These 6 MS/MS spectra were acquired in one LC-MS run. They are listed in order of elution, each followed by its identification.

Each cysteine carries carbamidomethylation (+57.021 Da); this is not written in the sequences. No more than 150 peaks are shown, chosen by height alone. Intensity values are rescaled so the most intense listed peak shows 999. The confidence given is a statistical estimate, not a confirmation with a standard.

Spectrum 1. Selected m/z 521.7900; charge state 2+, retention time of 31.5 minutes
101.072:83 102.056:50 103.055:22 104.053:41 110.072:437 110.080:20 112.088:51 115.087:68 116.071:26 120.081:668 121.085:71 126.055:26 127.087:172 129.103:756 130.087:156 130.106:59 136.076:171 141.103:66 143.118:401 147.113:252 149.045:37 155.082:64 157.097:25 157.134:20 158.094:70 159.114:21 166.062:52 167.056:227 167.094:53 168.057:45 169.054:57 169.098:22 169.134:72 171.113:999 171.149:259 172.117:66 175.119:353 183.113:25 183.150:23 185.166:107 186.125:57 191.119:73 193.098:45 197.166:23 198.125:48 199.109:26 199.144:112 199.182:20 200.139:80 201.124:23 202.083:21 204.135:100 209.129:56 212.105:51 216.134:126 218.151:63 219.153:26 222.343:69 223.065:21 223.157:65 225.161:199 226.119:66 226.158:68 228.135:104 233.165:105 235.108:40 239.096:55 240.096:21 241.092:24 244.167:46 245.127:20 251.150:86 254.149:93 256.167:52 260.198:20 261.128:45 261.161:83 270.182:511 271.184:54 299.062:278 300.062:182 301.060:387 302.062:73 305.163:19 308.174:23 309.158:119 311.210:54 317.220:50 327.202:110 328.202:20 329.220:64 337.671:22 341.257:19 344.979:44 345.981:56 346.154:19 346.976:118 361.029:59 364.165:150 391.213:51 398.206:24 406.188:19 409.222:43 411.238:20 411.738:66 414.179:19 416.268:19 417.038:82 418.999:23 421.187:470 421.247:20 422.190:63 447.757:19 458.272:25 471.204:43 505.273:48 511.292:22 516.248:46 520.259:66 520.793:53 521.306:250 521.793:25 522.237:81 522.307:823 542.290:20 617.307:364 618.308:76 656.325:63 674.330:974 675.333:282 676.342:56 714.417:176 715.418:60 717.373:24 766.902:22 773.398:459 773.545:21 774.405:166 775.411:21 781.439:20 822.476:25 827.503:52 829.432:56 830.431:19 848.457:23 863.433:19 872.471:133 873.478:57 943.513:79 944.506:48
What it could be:
1. VAVVGPVGCGK, almost certain
Explained intensity: 44%; Protein's organism: Homo sapiens
Annotated peaks: y1 at 147.113, y2 at 204.135, y3 at 364.165, y4 at 421.187, y6 at 617.307, y6^2 at 309.158, y7 at 674.330, y7^2 at 337.671, y8 at 773.398, y9 at 872.471, y10 at 943.513, b2 at 171.113, b3 at 270.182, y1-H2O at 129.103, y1-NH3 at 130.087, y2-H2O at 186.125, y3-H2O at 346.154, a2 at 143.118, parent^2 at 521.793, internal-VGP at 254.149, internal-VVG at 256.167, internal-AVVG at 327.202, internal-PVGC at 414.179, internal-PVGCG at 471.204, y1-H2O iso1 at 130.106, b2 iso1 at 172.117, b3 iso1 at 271.184, internal-AVVG iso1 at 328.202, y4 iso1 at 422.190, y6 iso1 at 618.308, y7 iso1 at 675.333, y7 iso2 at 676.342, y8 iso1 at 774.405, y8 iso2 at 775.411, y9 iso1 at 873.478

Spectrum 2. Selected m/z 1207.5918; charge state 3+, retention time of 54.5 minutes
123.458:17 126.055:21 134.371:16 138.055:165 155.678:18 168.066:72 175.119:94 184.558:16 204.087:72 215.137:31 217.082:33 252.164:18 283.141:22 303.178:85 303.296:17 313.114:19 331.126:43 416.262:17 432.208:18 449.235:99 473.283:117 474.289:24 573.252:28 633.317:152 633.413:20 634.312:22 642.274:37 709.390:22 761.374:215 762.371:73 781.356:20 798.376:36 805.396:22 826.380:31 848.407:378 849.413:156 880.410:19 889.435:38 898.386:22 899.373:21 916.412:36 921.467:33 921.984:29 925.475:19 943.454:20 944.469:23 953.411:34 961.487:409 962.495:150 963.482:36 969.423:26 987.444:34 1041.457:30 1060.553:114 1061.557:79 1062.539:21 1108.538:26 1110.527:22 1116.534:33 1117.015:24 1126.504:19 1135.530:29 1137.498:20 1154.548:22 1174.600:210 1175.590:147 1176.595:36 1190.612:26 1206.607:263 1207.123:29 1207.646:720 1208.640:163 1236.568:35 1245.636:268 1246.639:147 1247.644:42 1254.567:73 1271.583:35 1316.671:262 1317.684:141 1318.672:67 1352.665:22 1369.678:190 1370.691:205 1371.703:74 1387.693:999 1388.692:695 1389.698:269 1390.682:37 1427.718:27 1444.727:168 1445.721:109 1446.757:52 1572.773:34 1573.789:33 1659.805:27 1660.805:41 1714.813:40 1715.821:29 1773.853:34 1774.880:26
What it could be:
1. [Acetyl]-GKGKELMWNFRELSENSQQAANVLSGACGLQR, almost certain
Explained intensity: 41%; Protein's organism: Homo sapiens
Annotated peaks: y1 at 175.119, y2 at 303.178, y3 at 416.262, y4 at 473.283, y5 at 633.317, y7 at 761.374, y8 at 848.407, y9 at 961.487, y10 at 1060.553, y11 at 1174.600, y12 at 1245.636, y13 at 1316.671, y14 at 1444.727, y15 at 1572.773, y16 at 1659.805, y17 at 1773.853, y21^2 at 1116.534, y9-NH3 at 944.469, y14-NH3 at 1427.718, y18-NH3^2 at 943.454, b31-H2O^2 at 1714.813, internal-SE at 217.082, internal-SEN-H2O at 313.114, internal-SEN at 331.126, y4 iso1 at 474.289, y7 iso1 at 762.371, y8 iso1 at 849.413, y9 iso1 at 962.495, y10 iso1 at 1061.557, y12 iso1 at 1246.639, y12 iso2 at 1247.644, y13 iso1 at 1317.684, y14 iso1 at 1445.721, y15 iso1 at 1573.789, y16 iso1 at 1660.805

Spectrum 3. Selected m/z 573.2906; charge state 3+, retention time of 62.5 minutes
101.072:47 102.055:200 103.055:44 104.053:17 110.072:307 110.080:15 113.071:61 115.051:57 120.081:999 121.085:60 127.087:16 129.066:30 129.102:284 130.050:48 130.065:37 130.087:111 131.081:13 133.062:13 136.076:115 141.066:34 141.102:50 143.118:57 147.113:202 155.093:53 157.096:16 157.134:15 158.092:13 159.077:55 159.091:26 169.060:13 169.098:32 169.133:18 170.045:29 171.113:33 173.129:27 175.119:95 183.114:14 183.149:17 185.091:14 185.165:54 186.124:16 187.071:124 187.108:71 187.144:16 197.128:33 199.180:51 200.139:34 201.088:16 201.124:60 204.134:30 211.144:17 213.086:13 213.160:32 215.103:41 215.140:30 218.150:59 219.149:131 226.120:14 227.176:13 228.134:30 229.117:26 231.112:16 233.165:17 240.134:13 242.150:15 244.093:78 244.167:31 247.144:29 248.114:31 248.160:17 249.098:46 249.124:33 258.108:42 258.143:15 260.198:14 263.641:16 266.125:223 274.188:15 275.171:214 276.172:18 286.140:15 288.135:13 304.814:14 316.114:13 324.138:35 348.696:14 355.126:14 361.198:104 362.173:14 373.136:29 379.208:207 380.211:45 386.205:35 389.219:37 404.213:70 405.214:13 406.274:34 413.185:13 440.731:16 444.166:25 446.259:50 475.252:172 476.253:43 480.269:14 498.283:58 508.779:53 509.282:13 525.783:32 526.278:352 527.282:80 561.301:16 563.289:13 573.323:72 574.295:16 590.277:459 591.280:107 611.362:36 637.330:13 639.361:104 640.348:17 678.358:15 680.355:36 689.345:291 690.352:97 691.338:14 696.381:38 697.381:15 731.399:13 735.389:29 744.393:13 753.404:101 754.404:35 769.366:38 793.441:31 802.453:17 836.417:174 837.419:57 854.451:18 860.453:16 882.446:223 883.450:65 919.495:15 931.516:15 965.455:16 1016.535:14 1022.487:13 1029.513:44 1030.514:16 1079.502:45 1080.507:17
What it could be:
1. HQLFIGGEFVDAEGAK, almost certain
Explained intensity: 78%; Protein's organism: Homo sapiens
Annotated peaks: y1 at 147.113, y2 at 218.150, y3 at 275.171, y4 at 404.213, y5 at 475.252, y6 at 590.277, y7 at 689.345, y8 at 836.417, y9 at 965.455, y10 at 1022.487, y11 at 1079.502, b2 at 266.125, b3 at 379.208, b4 at 526.278, b4^2 at 263.641, b5 at 639.361, b6 at 696.381, b6^2 at 348.696, b7 at 753.404, b8 at 882.446, b9 at 1029.513, y1-H2O at 129.102, y1-NH3 at 130.087, y2-H2O at 200.139, y2-NH3 at 201.124, y3-NH3 at 258.143, y4-H2O at 386.205, b2-H2O at 248.114, b2-NH3 at 249.098, b3-H2O at 361.198, b7-H2O at 735.389, a4 at 498.283, a5 at 611.362, a8 at 854.451, internal-GG at 115.051, internal-GA at 129.066, internal-IG-CO at 143.118, internal-GE-CO at 159.077, internal-GE-H2O at 169.060, internal-IG at 171.113, internal-GE at 187.071, internal-VD-CO at 187.108, internal-AE at 201.088, internal-VD at 215.103, internal-FV-CO at 219.149, internal-IGG at 228.134, internal-QL at 242.150, internal-GGE at 244.093, internal-FV at 247.144, internal-AEG at 258.108, internal-VDA at 286.140, internal-DAE at 316.114, internal-FVD at 362.173, internal-DAEG at 373.136, internal-QLF at 389.219, imm Q at 101.072, imm E at 102.055, imm H at 110.072, imm F at 120.081, imm F iso1 at 121.085, y3 iso1 at 276.172, b3 iso1 at 380.211, y4 iso1 at 405.214, y5 iso1 at 476.253, b4 iso1 at 527.282, y6 iso1 at 591.280, y7 iso1 at 690.352, b6 iso1 at 697.381, b7 iso1 at 754.404, y8 iso1 at 837.419, b8 iso1 at 883.450, b9 iso1 at 1030.514, y11 iso1 at 1080.507

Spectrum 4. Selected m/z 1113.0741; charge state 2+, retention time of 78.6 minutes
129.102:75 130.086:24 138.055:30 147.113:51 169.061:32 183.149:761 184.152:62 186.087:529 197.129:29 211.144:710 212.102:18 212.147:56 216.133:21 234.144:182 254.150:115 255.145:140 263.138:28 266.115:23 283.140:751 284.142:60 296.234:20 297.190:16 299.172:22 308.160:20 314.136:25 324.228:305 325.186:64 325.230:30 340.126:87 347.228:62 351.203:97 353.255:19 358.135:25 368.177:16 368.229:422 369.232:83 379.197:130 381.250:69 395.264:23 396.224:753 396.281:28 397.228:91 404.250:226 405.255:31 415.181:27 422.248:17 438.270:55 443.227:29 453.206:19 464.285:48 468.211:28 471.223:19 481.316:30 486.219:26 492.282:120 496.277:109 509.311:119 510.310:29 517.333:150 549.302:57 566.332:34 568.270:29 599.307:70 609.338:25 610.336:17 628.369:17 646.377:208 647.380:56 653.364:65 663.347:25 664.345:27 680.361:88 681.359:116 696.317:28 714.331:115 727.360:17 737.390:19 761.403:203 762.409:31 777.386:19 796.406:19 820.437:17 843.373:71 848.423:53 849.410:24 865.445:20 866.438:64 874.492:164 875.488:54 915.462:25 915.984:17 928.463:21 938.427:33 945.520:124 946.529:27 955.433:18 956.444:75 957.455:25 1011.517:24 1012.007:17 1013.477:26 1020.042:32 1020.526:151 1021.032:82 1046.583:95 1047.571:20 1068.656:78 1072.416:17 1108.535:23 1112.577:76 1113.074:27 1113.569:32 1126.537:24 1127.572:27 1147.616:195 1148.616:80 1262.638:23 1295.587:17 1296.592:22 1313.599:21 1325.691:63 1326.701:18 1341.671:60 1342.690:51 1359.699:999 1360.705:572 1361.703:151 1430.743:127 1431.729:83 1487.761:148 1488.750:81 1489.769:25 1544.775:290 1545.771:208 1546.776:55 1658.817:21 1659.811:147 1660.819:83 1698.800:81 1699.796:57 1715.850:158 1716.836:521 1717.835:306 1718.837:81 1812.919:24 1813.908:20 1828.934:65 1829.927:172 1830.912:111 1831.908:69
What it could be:
1. ANPIIGN[Deamidated]GGAPDTTALDELGLSK, almost certain
Explained intensity: 83%; Protein's organism: Homo sapiens
Annotated peaks: y1 at 147.113, y2 at 234.144, y3 at 347.228, y4 at 404.250, y5 at 517.333, y6 at 646.377, y7 at 761.403, y8 at 874.492, y9 at 945.520, y10 at 1046.583, y11 at 1147.616, y12 at 1262.638, y13 at 1359.699, y13^2 at 680.361, y14 at 1430.743, y15 at 1487.761, y16 at 1544.775, y17 at 1659.811, y18 at 1716.836, y19 at 1829.927, y19^2 at 915.462, y21^2 at 1020.526, b2 at 186.087, b3 at 283.140, b4 at 396.224, b5 at 509.311, b6 at 566.332, b7 at 681.359, b10 at 866.438, y1-H2O at 129.102, y1-NH3 at 130.086, y2-H2O at 216.133, y6-H2O at 628.369, y13-H2O at 1341.671, y18-H2O at 1698.800, y21-H2O^2 at 1011.517, b2-NH3 at 169.061, b3-NH3 at 266.115, b4-NH3 at 379.197, b5-NH3 at 492.282, b6-NH3 at 549.302, b7-H2O at 663.347, b9-H2O at 777.386, b10-H2O at 848.423, b10-NH3 at 849.410, a3 at 255.145, a4 at 368.229, a5 at 481.316, a7 at 653.364, parent^2 at 1113.074, internal-PI-CO at 183.149, internal-PI at 211.144, internal-NP at 212.102, internal-PDT at 314.136, internal-PII at 324.228, internal-NPI at 325.186, internal-PIIG at 381.250, internal-PDTT at 415.181, internal-NPII at 438.270, internal-PDTTA at 486.219, internal-PIIGN[Deamidated] at 496.277, internal-PDTTAL at 599.307, internal-PI-CO iso1 at 184.152, internal-PI iso1 at 212.147, b3 iso1 at 284.142, internal-PII iso1 at 325.230, a4 iso1 at 369.232, b4 iso1 at 397.228, y4 iso1 at 405.255, b5 iso1 at 510.310, y6 iso1 at 647.380, y7 iso1 at 762.409, y8 iso1 at 875.488, y9 iso1 at 946.529, y21^2 iso1 at 1021.032, parent^2 iso1 at 1113.569, y11 iso1 at 1148.616, y13 iso1 at 1360.705, y13 iso2 at 1361.703, y16 iso1 at 1545.771, y16 iso2 at 1546.776, y17 iso1 at 1660.819, y18-H2O iso1 at 1699.796, y18 iso1 at 1717.835, y18 iso2 at 1718.837

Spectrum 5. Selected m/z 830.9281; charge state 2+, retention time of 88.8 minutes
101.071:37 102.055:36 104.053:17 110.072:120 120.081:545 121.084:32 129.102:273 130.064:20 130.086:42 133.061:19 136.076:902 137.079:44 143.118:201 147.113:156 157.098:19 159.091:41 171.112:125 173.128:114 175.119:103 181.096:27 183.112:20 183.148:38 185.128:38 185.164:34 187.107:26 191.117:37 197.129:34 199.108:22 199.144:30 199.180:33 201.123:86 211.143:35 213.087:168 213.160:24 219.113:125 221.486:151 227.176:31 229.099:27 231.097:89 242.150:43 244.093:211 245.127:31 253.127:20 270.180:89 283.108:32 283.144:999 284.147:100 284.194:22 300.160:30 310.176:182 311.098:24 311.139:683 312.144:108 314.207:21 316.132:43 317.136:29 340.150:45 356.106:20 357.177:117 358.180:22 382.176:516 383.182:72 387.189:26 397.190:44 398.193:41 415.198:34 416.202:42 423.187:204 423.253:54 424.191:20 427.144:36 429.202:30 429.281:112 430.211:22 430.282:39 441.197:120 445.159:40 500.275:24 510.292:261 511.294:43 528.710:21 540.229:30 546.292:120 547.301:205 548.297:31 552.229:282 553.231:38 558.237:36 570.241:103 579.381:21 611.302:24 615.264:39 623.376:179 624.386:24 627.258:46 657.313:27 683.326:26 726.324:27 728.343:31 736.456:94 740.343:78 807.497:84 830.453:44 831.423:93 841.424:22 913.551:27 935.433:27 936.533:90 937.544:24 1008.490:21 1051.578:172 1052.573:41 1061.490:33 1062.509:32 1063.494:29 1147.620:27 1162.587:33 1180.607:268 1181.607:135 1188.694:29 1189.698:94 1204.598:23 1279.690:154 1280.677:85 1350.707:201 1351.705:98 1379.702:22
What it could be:
1. YFAVEDEALLSIYK, almost certain
Explained intensity: 63%; Protein's organism: Homo sapiens
Annotated peaks: y1 at 147.113, y2 at 310.176, y3 at 423.253, y4 at 510.292, y5 at 623.376, y6 at 736.456, y7 at 807.497, y8 at 936.533, y9 at 1051.578, y10 at 1180.607, y11 at 1279.690, y12 at 1350.707, b2 at 311.139, b3 at 382.176, y1-H2O at 129.102, y1-NH3 at 130.086, y10-H2O at 1162.587, a2 at 283.144, internal-AV-CO at 143.118, internal-AV at 171.112, internal-LS-CO at 173.128, internal-LS-H2O at 183.112, internal-AL at 185.128, internal-FA-CO at 191.117, internal-LL-CO at 199.180, internal-LS at 201.123, internal-FA at 219.113, internal-LL at 227.176, internal-LLS at 314.207, internal-EDEA at 445.159, imm E at 102.055, imm F at 120.081, imm Y at 136.076, imm F iso1 at 121.084, imm Y iso1 at 137.079, a2 iso1 at 284.147, b2 iso1 at 312.144, b3 iso1 at 383.182, y4 iso1 at 511.294, y8 iso1 at 937.544, y9 iso1 at 1052.573, y10 iso1 at 1181.607, y12 iso1 at 1351.705

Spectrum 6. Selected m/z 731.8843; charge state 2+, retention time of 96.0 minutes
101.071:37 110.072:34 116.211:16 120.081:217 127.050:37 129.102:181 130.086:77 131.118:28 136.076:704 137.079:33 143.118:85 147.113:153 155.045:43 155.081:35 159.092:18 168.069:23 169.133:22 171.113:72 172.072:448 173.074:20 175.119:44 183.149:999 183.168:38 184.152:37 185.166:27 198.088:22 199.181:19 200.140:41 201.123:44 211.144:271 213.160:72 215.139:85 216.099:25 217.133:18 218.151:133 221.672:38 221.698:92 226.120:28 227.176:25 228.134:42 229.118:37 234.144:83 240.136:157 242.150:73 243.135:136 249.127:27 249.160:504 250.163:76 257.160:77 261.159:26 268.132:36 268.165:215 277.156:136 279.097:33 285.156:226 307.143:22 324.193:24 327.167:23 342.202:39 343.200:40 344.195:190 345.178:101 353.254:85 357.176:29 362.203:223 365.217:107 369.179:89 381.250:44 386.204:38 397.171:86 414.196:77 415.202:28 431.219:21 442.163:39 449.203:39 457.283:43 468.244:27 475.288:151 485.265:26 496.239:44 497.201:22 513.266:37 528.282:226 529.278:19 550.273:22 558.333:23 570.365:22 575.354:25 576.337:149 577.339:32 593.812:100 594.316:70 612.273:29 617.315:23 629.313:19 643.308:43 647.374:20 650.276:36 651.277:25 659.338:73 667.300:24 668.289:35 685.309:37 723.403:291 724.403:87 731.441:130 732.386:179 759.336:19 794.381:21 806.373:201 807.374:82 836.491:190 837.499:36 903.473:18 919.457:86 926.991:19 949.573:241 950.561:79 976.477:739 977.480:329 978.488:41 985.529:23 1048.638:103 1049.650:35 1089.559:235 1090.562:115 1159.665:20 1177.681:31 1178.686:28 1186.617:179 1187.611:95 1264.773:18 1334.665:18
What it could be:
1. YLPIGIYDYFAK, almost certain
Explained intensity: 42%; Protein's organism: Homo sapiens
Annotated peaks: y1 at 147.113, y2 at 218.151, y3 at 365.217, y4 at 528.282, y5 at 643.308, y6 at 806.373, y7 at 919.457, y8 at 976.477, y9 at 1089.559, y10 at 1186.617, y10^2 at 593.812, b2 at 277.156, y1-H2O at 129.102, y1-NH3 at 130.086, y2-H2O at 200.140, y2-NH3 at 201.123, a2 at 249.160, internal-PIG at 268.165, internal-LPIG at 381.250, internal-YDY at 442.163, internal-GIYD at 449.203, internal-DYFA at 497.201, internal-PIGIYD at 659.338, imm F at 120.081, imm Y at 136.076, imm Y iso1 at 137.079, a2 iso1 at 250.163, y10^2 iso1 at 594.316, y6 iso1 at 807.374, y8 iso1 at 977.480, y8 iso2 at 978.488, y9 iso1 at 1090.562, y10 iso1 at 1187.611

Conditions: Sample: Homo sapiens. Fragmented using HCD.